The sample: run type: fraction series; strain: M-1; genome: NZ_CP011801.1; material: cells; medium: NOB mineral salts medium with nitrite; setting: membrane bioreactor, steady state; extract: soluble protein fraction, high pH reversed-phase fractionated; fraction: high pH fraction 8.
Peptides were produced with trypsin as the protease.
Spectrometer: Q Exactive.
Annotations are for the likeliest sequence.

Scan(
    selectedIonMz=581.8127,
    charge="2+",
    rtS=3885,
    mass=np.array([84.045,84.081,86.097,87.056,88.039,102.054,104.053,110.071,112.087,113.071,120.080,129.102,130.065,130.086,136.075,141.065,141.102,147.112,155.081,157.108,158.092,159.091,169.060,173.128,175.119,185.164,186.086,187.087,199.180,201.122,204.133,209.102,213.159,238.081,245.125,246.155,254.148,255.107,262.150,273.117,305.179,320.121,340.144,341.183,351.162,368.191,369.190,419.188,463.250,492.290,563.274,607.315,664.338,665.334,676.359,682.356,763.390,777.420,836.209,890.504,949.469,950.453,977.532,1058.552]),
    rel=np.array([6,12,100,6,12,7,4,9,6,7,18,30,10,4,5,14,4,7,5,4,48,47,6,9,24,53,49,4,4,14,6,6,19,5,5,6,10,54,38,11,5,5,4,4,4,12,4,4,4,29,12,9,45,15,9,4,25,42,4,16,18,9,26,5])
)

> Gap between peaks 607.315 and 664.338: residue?
Delta = 57.023; match: glycine (G) (residue mass 57.021).

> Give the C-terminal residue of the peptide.
R = arginine.

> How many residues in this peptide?
Length: 11 residues.

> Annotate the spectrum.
[(86.097, "L/I immonium"), (255.107, "b3-H2O+"), (186.086, "b2+"), (158.092, "a2+"), (664.338, "y6+"), (777.420, "y7+"), (492.290, "y4+"), (977.532, "y9+"), (175.119, "y1+"), (120.080, "F immonium"), (890.504, "y8+"), (201.122, "internal SL"), (368.191, "b4-H2O+"), (88.039, "D immonium"), (273.117, "b3+"), (173.128, "internal SL-CO"), (607.315, "y5+"), (246.155, "y2+"), (169.060, "b2-NH3+"), (87.056, "a1+"), (112.087, "R-NH3 immonium"), (245.125, "a3+"), (320.121, "internal GDF"), (419.188, "internal GDFV"), (157.108, "y1-H2O+")]

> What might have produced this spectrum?
NASLLGDFVAR (0.99)

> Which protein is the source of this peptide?
DUF481 domain-containing protein (NITMOv2_0200, A0A0K2G6T4), residues 149 to 159.